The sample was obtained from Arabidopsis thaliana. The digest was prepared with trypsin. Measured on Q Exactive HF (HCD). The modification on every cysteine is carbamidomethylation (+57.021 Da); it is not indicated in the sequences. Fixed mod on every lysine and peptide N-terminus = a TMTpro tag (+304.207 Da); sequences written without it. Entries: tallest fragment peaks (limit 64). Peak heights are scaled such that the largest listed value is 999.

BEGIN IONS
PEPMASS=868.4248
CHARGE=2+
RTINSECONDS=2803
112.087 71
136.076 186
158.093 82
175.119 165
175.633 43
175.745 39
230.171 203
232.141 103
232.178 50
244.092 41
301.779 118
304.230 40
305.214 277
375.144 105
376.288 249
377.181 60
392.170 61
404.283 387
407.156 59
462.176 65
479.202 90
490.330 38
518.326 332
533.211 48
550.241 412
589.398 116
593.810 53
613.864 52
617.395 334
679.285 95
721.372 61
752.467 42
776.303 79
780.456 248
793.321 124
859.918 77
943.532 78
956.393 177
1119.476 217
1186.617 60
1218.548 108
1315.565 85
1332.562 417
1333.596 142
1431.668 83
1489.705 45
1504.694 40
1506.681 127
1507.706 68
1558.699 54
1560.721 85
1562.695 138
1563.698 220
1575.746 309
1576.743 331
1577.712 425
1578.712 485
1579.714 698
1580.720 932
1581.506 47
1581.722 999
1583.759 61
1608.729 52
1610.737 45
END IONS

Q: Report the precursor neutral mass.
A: The value is 1734.835 Da, the product of (m/z − 1.00728) and 2.

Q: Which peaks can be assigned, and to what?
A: 175.119: y1 | 232.141: y2 | 392.170: y3 | 479.202: y4 | 550.241: y5 | 679.285: y6 | 793.321: y7 | 956.393: y8 | 1332.562: y11 | 404.283: b1 | 518.326: b2 | 617.395: b3 | 780.456: b4 | 943.532: b5 | 1186.617: b7 | 1504.694: b10 | 158.093: y1-NH3 | 375.144: y3-NH3 | 462.176: y4-NH3 | 533.211: y5-NH3 | 776.303: y7-NH3 | 376.288: a1 | 490.330: a2 | 589.398: a3 | 752.467: a4 | 859.918: parent-NH3++ | 377.181: internal-NVY | 407.156: internal-YNE | 112.087: imm R-NH3 | 136.076: imm Y | 305.214: tag ion

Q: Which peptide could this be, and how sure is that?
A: VNVYYNEASCGR - firm

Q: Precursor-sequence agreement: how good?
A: Taking 868.4233 as the calculated m/z, the error equals +1.7 ppm.

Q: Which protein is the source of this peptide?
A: Tubulin beta-6 chain (TUBB6, P29514), residues 47 to 58; the same sequence is also encoded elsewhere (other genes: 3).

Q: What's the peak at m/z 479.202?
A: Identity of m/z 479.202: y4 - the last 4 residues (SCGR), charge 1+.

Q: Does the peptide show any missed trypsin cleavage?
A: Missed sites: 0.